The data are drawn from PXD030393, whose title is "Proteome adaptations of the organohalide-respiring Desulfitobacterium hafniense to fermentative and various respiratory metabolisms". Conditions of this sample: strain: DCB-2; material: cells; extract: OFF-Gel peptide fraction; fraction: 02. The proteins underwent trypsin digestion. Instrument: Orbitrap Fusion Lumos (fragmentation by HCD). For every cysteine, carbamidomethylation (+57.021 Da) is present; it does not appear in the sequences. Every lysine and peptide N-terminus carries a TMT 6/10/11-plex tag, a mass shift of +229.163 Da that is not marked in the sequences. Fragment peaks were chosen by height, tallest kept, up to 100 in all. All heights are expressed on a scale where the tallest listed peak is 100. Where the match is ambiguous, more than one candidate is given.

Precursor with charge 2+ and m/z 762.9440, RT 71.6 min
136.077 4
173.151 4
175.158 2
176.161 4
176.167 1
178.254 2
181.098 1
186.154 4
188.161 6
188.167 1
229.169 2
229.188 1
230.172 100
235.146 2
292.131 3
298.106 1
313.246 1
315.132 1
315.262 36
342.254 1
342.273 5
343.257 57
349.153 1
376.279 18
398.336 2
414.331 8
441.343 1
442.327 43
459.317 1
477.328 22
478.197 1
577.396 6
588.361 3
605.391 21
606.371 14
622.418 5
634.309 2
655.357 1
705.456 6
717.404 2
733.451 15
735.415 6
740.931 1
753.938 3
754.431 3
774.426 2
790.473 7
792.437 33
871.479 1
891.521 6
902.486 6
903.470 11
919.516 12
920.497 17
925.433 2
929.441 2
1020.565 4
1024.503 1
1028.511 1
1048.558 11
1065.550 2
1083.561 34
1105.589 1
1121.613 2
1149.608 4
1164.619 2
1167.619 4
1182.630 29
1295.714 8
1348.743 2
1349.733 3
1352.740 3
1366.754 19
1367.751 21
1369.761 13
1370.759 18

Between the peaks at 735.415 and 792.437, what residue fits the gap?
The residue matching the gap of 57.022 is glycine (G), residue mass 57.021.

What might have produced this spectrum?
IVYQGEETK (firm, 99%)

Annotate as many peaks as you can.
ion	m/z
y1	376.28
y2	477.33
y3	606.37
y4	735.42
y5	792.44
y6	920.50
y7	1083.56
y8	1182.63
b1	343.26
b2	442.33
b3	605.39
b4	733.45
b5	790.47
b6	919.52
b7	1048.56
b8	1149.61
y2-H2O	459.32
y3-H2O	588.36
y4-H2O	717.40
y5-H2O	774.43
y6-NH3	903.47
y7-H2O	1065.55
y8-H2O	1164.62
b6-NH3	902.49
a1	315.26
a2	414.33
a3	577.40
a4	705.46
a6	891.52
a7	1020.57
a8	1121.61
precursor-H2O²⁺	753.94
precursor-NH3²⁺	754.43
internal YQ	292.13
internal QGE	315.13
internal YQG	349.15
internal YQGE	478.20
immonium Y	136.08
intact tag	230.17